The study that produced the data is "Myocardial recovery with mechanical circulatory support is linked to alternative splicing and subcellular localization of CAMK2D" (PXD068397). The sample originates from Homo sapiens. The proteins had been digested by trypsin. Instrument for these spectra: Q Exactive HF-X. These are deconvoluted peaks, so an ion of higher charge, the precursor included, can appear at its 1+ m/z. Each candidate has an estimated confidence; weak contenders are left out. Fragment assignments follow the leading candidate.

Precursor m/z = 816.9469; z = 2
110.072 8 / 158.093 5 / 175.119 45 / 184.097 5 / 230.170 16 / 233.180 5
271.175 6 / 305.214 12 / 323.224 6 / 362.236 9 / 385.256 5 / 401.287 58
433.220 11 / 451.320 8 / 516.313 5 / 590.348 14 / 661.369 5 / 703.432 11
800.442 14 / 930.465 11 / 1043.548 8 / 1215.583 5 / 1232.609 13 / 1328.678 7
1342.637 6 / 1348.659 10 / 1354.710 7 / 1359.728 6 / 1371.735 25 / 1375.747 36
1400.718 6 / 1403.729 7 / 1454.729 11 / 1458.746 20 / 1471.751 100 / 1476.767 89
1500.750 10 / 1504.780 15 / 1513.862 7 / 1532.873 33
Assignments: 401.287 y3; 175.119 y1; 800.442 b4-H2O; 590.348 b2; 1232.609 b8; 305.214 whole tag; 930.465 y8; 703.432 b3; 362.236 b1; 1043.548 y9; 271.175 y2-NH3; 1215.583 b8-NH3; 158.093 y1-NH3; 516.313 y4
Candidates, best first:
#1 (tmtpro)-GK(succ)LDGNQDLIR (confidence 90%)
PTMs: a TMTpro tag on the N-terminus and succinylation on K2; Calculated mass: 1631.8803 Da; Matched intensity: 32%; Protein: Isocitrate dehydrogenase [NADP], mitochondrial (IDH2, P48735); Protein's organism: Homo sapiens; Observed mass: 1631.879 Da; Order not fixed by the main ion series: D4-Q7